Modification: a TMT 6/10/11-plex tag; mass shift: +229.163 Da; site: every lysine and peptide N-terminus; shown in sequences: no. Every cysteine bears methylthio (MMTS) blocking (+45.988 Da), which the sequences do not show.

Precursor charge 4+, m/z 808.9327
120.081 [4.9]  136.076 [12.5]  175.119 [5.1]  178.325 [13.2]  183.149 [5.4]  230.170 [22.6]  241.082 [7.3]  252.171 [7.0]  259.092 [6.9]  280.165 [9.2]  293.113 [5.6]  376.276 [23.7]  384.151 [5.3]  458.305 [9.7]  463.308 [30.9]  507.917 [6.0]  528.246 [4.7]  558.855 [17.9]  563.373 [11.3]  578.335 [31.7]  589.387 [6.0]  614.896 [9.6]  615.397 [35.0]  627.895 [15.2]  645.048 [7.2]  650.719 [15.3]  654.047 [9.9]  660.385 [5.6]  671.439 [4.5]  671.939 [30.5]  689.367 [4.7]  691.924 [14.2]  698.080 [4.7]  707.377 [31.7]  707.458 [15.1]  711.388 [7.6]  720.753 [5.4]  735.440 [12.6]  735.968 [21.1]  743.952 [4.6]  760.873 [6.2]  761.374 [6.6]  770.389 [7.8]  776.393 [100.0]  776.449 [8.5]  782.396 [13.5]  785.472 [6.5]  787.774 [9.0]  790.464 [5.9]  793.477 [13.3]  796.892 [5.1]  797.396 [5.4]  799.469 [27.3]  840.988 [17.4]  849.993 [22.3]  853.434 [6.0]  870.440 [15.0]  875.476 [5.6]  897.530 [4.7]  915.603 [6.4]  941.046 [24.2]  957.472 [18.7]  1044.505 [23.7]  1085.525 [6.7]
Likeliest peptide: SLKQPLEQSQTIS[Phospho]PLSSYEDSK
Match confidence: low
Could also be: SLKQPLEQSQT[Phospho]ISPLSSYEDSK [low]; SLKQPLEQS[Phospho]QTISPLSSYEDSK [very low]
Localization is not certain.
Annotation for the leading candidate: 376.276 y1 | 463.308 y2 | 578.335 y3 | 707.377 y4 | 870.440 y5 | 957.472 y6 | 1044.505 y7 | 915.603 b4 | 458.305 b4^2 | 563.373 b6^2 | 627.895 b7^2 | 691.924 b8^2 | 735.440 b9^2 | 799.469 b10^2 | 849.993 b11^2 | 689.367 y4-H2O | 790.464 b10-H2O^2 | 840.988 b11-H2O^2 | 897.530 b12-H2O^2 | 941.046 b13-H3PO4^2 | 293.113 int YE | 136.076 immonium Y | 230.170 intact tag

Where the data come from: Organism(s): Mus musculus. The study asks how the natural compound Corylin delays aging in mice, using proteome, phosphoproteome and lysine acetylome profiling of quadriceps, kidney and liver from male and female mice. Young, aged, and aged Corylin-treated mice are compared, with samples multiplexed by TMT 10-plex labeling alongside a pooled reference channel. These runs are the phosphoproteome part. Recorded for this sample: strain: C57BL/6J; material: quadriceps muscle; extract: TiO2 phosphopeptide enrichment (acetyl-lysine flow-through); sex: male; mixed groups: young, aged, aged + Corylin, pooled reference. Cleavage enzyme: trypsin. Data were collected on Orbitrap Fusion Lumos.